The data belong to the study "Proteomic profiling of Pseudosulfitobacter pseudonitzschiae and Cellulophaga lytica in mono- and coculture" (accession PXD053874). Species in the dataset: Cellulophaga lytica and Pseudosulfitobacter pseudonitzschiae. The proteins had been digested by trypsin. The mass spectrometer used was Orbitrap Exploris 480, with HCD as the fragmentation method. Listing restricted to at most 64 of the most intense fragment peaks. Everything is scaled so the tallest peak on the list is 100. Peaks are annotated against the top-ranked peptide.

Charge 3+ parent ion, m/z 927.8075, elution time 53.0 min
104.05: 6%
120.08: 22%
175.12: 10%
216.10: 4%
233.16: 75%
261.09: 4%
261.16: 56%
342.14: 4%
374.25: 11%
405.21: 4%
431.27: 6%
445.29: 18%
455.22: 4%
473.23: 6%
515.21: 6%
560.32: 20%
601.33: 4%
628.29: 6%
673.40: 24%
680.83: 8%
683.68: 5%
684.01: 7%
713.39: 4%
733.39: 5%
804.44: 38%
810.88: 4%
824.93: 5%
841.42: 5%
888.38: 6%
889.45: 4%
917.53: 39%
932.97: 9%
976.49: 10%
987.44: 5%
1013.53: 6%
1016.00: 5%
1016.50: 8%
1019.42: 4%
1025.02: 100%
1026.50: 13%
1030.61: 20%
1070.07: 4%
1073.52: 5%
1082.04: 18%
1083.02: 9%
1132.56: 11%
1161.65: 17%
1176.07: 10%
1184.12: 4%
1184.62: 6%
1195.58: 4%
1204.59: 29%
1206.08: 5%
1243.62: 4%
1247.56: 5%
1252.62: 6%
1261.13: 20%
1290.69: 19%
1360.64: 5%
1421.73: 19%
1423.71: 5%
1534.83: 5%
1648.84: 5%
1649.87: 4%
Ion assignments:
175.12	y1 +R
445.29	y4 +AAK
560.32	y5 +D
673.40	y6 +L
804.44	y7 +M
917.53	y8 +L
1030.61	y9 +L
1161.65	y10 +M
1290.69	y11 +E
1421.73	y12 +M
1534.83	y13 +L
1648.84	y14 +N
824.93	y14²⁺
889.45	y15²⁺ +E
932.97	y16²⁺ +S
976.49	y17²⁺ +S
1025.02	y18²⁺ +P
1082.04	y19²⁺ +N
1132.56	y20²⁺ +T
1176.07	y21²⁺ +S
1204.59	y22²⁺ +G
1261.13	y23²⁺ +I
261.16	b2 +FI
374.25	b3 +I
431.27	b4 +G
733.39	b7 +STN
1016.00	y18-H2O²⁺
1016.50	y18-NH3²⁺
1073.52	y19-NH3²⁺
1195.58	y22-H2O²⁺
1252.62	y23-NH3²⁺
601.33	b6-H2O
233.16	a2
216.10	internal TN
261.09	internal ME
515.21	internal PSSEN
628.29	internal PSSENL
104.05	imm M
120.08	imm F
Putative peptide: FIIGSTNPSSENLMEMLLMLDAAKR 0.99
Mods: none
Formula: C120H201N31O38S3
Precursor mass error: +3.4 ppm
Cleavages seen: 21 of 24
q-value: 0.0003
Observed mass: 2780.401 Da